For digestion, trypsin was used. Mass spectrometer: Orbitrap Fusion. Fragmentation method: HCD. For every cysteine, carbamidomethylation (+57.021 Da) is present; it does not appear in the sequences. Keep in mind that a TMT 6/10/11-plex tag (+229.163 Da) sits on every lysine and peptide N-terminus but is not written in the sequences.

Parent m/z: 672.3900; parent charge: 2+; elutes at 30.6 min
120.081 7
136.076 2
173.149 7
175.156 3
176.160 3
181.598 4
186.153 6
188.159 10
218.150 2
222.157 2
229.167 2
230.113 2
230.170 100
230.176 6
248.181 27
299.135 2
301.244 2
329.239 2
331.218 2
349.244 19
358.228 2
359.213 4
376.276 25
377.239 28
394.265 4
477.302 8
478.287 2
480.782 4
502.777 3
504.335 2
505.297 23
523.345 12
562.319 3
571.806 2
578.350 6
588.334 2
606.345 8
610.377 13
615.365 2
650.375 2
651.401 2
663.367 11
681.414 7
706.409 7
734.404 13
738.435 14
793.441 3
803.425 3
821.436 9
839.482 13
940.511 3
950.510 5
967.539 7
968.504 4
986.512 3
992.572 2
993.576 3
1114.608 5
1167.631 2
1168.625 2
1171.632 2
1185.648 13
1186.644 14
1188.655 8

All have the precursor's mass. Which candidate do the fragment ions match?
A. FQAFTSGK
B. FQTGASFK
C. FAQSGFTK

B fits best. In terms of matched b and y ions, the counts are 6 for A, 14 for B and 6 for C.

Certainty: firm, 99%
Annotated peaks: Imm-F (120.081), internal QT (230.113), tag ion (230.170), a1 (349.244), y1 (376.276), b1 (377.239), a2 (477.302), b2 (505.297), y2 (523.345), a3 (578.350), b3-18 (588.334), b3 (606.345), y3 (610.377), b4 (663.367), y4 (681.414), a5 (706.409), b5 (734.404), y5 (738.435), a6 (793.441), b6-18 (803.425), b6 (821.436), y6 (839.482), a7 (940.511), y7 (967.539), b7 (968.504)